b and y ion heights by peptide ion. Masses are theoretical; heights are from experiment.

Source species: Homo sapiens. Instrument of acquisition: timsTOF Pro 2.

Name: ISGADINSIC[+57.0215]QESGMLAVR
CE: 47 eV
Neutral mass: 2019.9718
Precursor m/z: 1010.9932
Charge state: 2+
mass/charge | int | ion
258.1448 | 35.23 | b3
274.1874 | 47.17 | y2
329.1819 | 43.87 | b4
345.2245 | 62.99 | y3
444.2089 | 88.04 | b5
458.3085 | 47.75 | y4
557.2930 | 87.74 | b6
589.3490 | 26.27 | y5
646.3705 | 48.95 | y6
671.3359 | 78.22 | b7
733.4025 | 100.00 | y7
758.3679 | 57.62 | b8
862.4451 | 59.08 | y8
871.4520 | 44.78 | b9
990.5037 | 69.53 | y9
1031.4827 | 22.99 | b10
1150.5343 | 82.08 | y10
1263.6184 | 30.74 | y11
1350.6504 | 41.80 | y12
1464.6934 | 37.01 | y13
1577.7775 | 5.67 | y14
1676.7618 | 25.37 | b16
1692.8043 | 32.54 | y15

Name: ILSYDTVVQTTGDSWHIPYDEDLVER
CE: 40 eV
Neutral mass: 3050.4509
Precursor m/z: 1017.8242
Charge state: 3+
mass/charge | int | ion
314.2074 | 63.82 | b3
477.2708 | 18.42 | b4
568.2669 | 78.27 | y9^2
592.2977 | 36.84 | b5
631.3409 | 71.04 | y5
693.3384 | 51.32 | y11^2
693.3454 | 64.45 | b6
760.3835 | 23.02 | y6
786.3781 | 23.02 | y12^2
792.4138 | 33.54 | b7
829.8941 | 87.50 | y13^2
875.4105 | 46.70 | y7
891.4822 | 53.27 | b8
915.9183 | 93.41 | y15^2
958.9731 | 33.54 | b17^2
966.4421 | 67.09 | y16^2
1016.9660 | 65.14 | y17^2
1019.5408 | 36.18 | b9
1080.9952 | 62.50 | y18^2
1130.5294 | 62.50 | y19^2
1135.5266 | 50.00 | y9
1180.0637 | 100.00 | y20^2
1288.1010 | 70.41 | y22^2
1385.6696 | 30.93 | y11
1413.1487 | 49.34 | y24^2

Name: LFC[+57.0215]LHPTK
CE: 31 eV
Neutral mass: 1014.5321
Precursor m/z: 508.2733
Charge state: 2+
mass/charge | int | ion
248.1605 | 41.80 | y2
261.1598 | 31.20 | b2
345.2133 | 61.72 | y3
421.1904 | 17.04 | b3
482.2722 | 61.43 | y4
595.3562 | 56.59 | y5
671.3334 | 31.20 | b5
755.3869 | 100.00 | y6
902.4553 | 54.64 | y7

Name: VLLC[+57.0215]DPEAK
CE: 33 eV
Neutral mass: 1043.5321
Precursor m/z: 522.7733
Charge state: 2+
mass/charge | int | ion
326.2438 | 35.82 | b3
347.1925 | 44.53 | y3
444.2453 | 37.99 | y4
559.2722 | 47.17 | y5
601.3014 | 40.19 | b5
719.3029 | 100.00 | y6
832.3869 | 49.78 | y7
945.4710 | 48.05 | y8

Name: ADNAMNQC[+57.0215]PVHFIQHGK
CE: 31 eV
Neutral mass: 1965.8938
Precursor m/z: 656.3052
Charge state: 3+
mass/charge | int | ion
301.1143 | 29.76 | b3
372.1514 | 100.00 | b4
469.2518 | 55.81 | y4
675.8404 | 70.21 | y11^2
729.4042 | 20.00 | y6
732.8619 | 53.96 | y12^2
745.2933 | 49.29 | b7
798.3821 | 37.67 | y13^2
833.9007 | 41.87 | y14^2
866.4631 | 39.06 | y7
905.3240 | 50.68 | b8
1062.5844 | 19.53 | y9

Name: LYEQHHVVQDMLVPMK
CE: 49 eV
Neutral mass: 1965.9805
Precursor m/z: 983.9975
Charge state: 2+
mass/charge | int | ion
277.1547 | 22.30 | b2
375.2061 | 100.00 | y3
406.1973 | 21.83 | b3
474.2745 | 66.89 | y4
534.2559 | 31.93 | b4
587.3585 | 19.02 | y5
671.3148 | 36.87 | b5
718.3990 | 15.72 | y6
808.3737 | 36.87 | b6
833.4260 | 21.83 | y7
907.4421 | 36.38 | b7
961.4846 | 27.93 | y8
1006.5105 | 13.15 | b8
1060.5530 | 29.10 | y9
1159.6213 | 8.22 | y10
1249.5961 | 12.92 | b10
1296.6803 | 8.69 | y11
1380.6365 | 14.32 | b11
1493.7206 | 21.83 | b12
1592.7889 | 12.21 | b13

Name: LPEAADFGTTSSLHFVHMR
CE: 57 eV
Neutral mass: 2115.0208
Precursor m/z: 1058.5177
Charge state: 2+
mass/charge | int | ion
411.2238 | 65.77 | b4
443.2184 | 100.00 | y3
597.2878 | 55.47 | b6
826.4141 | 72.61 | y6
1026.5302 | 60.94 | y8
1214.6099 | 65.77 | y10
1372.6791 | 28.08 | y12

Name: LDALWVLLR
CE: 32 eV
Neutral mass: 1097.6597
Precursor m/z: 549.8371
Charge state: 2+
mass/charge | int | ion
288.2030 | 31.01 | y2
300.1554 | 23.68 | b3
401.2871 | 27.20 | y3
413.2395 | 21.35 | b4
500.3555 | 100.00 | y4
686.4348 | 70.17 | y5
799.5189 | 34.50 | y6
811.4713 | 14.33 | b7
870.5560 | 35.08 | y7
985.5829 | 37.43 | y8

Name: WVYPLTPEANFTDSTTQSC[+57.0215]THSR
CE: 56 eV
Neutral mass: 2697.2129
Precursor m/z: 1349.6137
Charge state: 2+
mass/charge | int | ion
399.2099 | 89.55 | y3
659.3552 | 100.00 | b5
760.4028 | 87.21 | b6
1077.4742 | 72.07 | y9
1279.5332 | 95.36 | y11

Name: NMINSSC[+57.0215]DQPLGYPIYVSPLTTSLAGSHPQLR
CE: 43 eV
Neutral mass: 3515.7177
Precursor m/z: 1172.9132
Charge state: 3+
mass/charge | int | ion
359.1747 | 100.00 | b3
513.3143 | 70.80 | y4
832.4600 | 91.16 | y16^2
978.5479 | 42.48 | y9
1019.0600 | 73.44 | y19^2
1050.3979 | 47.78 | b9
1234.1708 | 92.92 | y23^2
1479.2449 | 52.20 | y27^2
1564.8442 | 7.97 | y15
1663.9126 | 54.88 | y16

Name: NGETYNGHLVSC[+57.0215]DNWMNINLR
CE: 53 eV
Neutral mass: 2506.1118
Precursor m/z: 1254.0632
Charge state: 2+
mass/charge | int | ion
402.1619 | 100.00 | b4
402.2459 | 92.72 | y3
736.2897 | 91.65 | b7
946.4927 | 56.25 | y7
986.4326 | 94.78 | b9
1060.5356 | 20.84 | y8
1085.5011 | 41.67 | b10
1332.5637 | 90.62 | b12
1521.6937 | 70.85 | y12

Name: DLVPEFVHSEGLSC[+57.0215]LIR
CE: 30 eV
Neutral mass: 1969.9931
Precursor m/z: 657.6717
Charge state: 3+
mass/charge | int | ion
474.2526 | 26.25 | y8^2
577.2798 | 33.33 | b10^2
586.2980 | 51.32 | y10^2
635.8323 | 23.89 | y11^2
648.3497 | 18.88 | y5
818.4553 | 36.28 | y7
822.4141 | 100.00 | y14^2
871.9484 | 37.77 | y15^2
947.4979 | 23.60 | y8
1034.5299 | 29.20 | y9
1171.5889 | 16.81 | y10

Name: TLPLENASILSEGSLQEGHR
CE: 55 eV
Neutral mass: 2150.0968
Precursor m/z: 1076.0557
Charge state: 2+
mass/charge | int | ion
215.1390 | 45.39 | b2
312.1918 | 80.13 | b3
369.1993 | 71.63 | y3
425.2758 | 77.29 | b4
554.3184 | 70.90 | b5
626.3005 | 42.55 | y5
668.3614 | 76.61 | b6
739.3846 | 70.90 | y6
739.3985 | 63.82 | b7
826.4166 | 100.00 | y7
826.4305 | 47.51 | b8
883.4380 | 81.54 | y8
1012.4807 | 18.44 | y9
1099.5127 | 43.26 | y10
1139.6306 | 41.85 | b11
1212.5967 | 44.68 | y11

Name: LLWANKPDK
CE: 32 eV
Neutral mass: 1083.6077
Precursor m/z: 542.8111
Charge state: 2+
mass/charge | int | ion
359.1925 | 100.00 | y3
413.2547 | 57.76 | b3
484.2918 | 21.85 | b4
487.2875 | 54.35 | y4
601.3304 | 22.81 | y5
672.3675 | 59.72 | y6
858.4468 | 55.81 | y7
971.5309 | 47.09 | y8